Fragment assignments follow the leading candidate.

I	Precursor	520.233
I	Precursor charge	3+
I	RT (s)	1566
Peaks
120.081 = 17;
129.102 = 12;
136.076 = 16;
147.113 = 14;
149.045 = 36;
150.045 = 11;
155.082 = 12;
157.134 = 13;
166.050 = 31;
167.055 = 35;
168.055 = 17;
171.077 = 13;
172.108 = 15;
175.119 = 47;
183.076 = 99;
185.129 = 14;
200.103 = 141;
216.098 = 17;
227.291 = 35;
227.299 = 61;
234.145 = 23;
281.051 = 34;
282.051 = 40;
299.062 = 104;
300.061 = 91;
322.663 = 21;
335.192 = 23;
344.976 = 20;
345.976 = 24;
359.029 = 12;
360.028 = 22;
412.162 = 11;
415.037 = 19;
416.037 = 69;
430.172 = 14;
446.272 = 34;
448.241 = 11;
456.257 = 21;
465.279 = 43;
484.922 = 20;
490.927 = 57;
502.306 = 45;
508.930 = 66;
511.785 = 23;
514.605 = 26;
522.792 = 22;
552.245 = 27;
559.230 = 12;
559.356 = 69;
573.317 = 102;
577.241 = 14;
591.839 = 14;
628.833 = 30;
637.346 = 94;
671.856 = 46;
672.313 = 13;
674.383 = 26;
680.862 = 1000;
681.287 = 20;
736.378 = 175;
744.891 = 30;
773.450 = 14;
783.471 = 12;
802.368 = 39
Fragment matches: 175.119 y1 | 552.245 y4 | 681.287 y5 | 430.172 b3 | 577.241 b4 | 412.162 b3-H2O | 559.230 b4-H2O | 672.313 b5-H2O | 120.081 imm. F | 136.076 imm. Y
Putative IDs:
1) EYHFISTEEM[Oxidation]TR (strong)
PTMs: oxidation on M10; Chemical formula: C67H99N17O24S; Explained intensity: 6%; Species: Homo sapiens; Measured neutral mass: 1557.677 Da
Probable second peptide in the scan: AQSQTDRVDLGTLR [z=3] - 200.103 b2 | 446.272 y4 | 559.356 y5 | 674.383 y6 | 773.450 y7

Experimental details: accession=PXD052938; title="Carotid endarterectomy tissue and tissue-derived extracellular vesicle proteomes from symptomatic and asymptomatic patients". organism=Homo sapiens. The proteins had been digested by trypsin. The mass spectrometer used was Orbitrap Exploris 480, with HCD as the fragmentation method.